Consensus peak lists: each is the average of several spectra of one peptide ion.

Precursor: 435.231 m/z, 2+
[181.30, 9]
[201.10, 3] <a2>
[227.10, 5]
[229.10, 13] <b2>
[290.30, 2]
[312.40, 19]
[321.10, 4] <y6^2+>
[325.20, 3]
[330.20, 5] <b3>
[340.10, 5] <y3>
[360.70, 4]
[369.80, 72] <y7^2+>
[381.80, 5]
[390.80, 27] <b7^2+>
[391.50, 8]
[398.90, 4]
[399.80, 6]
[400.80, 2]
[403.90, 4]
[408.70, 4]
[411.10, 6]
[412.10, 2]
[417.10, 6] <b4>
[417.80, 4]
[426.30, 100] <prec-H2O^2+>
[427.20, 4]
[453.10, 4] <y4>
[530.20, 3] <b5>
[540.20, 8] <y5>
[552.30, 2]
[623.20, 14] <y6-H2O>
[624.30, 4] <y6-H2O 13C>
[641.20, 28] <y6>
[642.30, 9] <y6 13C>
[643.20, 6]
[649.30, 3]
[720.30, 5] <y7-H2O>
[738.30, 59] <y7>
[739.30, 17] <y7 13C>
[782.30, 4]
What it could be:
  MPTSLIHA, probability 99%
PTMs: none; Formula: C38H64N10O11S; Theoretical neutral mass: 868.4477 Da; Intensity explained: 78%; Bonds covered: 6 of 7; Residues the ladder does not order: I6-H7

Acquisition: Sample origin: Escherichia coli. Fragmented by CID. Low-resolution MS/MS; allow 0.5 m/z on fragment masses.